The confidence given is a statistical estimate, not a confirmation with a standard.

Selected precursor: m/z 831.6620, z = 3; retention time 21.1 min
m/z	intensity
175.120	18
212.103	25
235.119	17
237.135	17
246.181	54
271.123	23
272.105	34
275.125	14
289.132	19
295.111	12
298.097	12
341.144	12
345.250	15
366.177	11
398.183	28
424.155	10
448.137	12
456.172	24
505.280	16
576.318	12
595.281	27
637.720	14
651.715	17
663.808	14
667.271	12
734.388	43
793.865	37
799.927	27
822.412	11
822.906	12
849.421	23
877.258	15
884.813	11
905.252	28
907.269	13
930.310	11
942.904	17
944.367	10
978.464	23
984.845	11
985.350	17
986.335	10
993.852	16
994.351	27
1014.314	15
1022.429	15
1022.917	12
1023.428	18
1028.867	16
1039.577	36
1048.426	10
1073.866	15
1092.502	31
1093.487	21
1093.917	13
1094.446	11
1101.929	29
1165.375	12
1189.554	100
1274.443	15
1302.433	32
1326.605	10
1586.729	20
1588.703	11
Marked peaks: no ion series assigned
Proposed peptide: unidentified

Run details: This one is from Trichuris suis. Enzyme: trypsin. For these measurements the instrument was Q Exactive.